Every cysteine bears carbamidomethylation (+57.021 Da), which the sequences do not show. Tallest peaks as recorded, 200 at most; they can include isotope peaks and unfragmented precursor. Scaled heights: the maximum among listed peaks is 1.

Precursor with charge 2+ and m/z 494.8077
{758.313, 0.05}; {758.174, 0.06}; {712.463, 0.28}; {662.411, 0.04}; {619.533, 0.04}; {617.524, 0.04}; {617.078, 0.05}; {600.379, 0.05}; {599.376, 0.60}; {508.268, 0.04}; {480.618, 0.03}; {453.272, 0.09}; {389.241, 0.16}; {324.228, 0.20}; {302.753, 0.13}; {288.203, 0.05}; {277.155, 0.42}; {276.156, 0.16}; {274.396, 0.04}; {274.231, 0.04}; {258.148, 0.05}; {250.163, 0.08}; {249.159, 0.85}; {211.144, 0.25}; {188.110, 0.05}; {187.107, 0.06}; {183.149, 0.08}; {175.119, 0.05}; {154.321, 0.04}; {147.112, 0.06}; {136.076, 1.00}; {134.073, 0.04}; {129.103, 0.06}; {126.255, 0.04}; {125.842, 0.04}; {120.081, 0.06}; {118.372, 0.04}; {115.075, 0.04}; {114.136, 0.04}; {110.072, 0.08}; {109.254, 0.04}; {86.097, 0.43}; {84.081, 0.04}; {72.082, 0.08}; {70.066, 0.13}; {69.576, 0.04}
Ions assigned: 147.112 y(1), 276.156 y(2), 389.241 y(3), 599.376 y(5), 712.463 y(6), 277.155 b(2), 129.103 y(1)-H2O, 258.148 y(2)-H2O, 249.159 a(2), 183.149 internal LP-CO, 211.144 internal LP, 324.228 internal LLP, 453.272 internal PLIE, 70.066 Imm-P, 84.081 Imm-K-NH3, 86.097 Imm-L/I, 136.076 Imm-Y, 250.163 a(2) isotope, 600.379 y(5) isotope
ID: YLLPLIEK 99%
Mods: none
Molecular formula: C49H81N9O12
Monoisotopic mass: 987.6005 Da
Mass error: +0.4 ppm
Bond coverage: 5 of 7
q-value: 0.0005
Measured neutral mass: 987.601 Da
Residues the ladder does not order: Y1-L2, P4-L5

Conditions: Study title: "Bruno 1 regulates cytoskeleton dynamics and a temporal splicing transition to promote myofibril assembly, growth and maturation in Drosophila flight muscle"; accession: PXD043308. Sample species: Drosophila melanogaster. The sample: material: flight muscle. The sample was digested using trypsin. Mass spectrometer Q Exactive HF, fragmentation HCD.